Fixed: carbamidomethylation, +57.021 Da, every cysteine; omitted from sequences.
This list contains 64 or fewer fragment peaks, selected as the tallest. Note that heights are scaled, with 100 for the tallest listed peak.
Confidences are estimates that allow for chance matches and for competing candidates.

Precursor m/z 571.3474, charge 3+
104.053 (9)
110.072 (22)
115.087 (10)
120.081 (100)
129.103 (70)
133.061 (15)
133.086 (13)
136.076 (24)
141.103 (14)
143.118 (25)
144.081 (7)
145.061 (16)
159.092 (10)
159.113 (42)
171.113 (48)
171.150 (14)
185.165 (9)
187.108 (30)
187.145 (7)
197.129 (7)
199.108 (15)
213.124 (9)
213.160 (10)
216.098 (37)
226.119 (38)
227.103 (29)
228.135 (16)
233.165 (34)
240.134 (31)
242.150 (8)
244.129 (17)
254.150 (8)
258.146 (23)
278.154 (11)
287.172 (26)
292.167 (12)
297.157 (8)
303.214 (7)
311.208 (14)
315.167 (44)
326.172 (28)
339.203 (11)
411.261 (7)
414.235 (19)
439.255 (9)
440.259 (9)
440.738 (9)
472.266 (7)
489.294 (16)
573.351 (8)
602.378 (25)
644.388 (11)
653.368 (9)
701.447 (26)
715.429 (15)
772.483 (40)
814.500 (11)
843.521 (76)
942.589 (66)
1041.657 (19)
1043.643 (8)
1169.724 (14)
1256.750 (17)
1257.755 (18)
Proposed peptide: LGSVVSGAVVAAVIWRK
Certainty: 0.99
Next best: none
Modified residues: none | Formula: C79H134N22O20 | Cleavages seen: 12 of 16 | From protein: HLA class I histocompatibility antigen, alpha chain E (HLA-E, P13747) | Neutral mass: 1711.020 Da | Order not shown by the fragments: L1-G2, G7-A8, R16-K17
Assigned peaks:
* 843.521 = y7
* 129.103 = y1-H2O
* 942.589 = y8
* 171.113 = b2
* 315.167 = VSGA internal
* 772.483 = y6
* 226.119 = GSV-H2O internal
* 216.098 = SGA internal
* 240.134 = b3-H2O
* 701.447 = y5
* 143.118 = a2
* 602.378 = y4
* 258.146 = b3
* 1041.657 = y9
* 1257.755 = y12 isotope
* 1256.750 = y12
* 244.129 = GSV internal
* 489.294 = y3
* 228.135 = GAV internal
* 1169.724 = y11
* 339.203 = b4-H2O
* 159.092 = imm(W)
* 653.368 = b8-H2O
* 242.150 = VAA internal
* 472.266 = y3-NH3
* 303.214 = y2

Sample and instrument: Organism of origin: Homo sapiens. MS2 fragmentation method: HCD.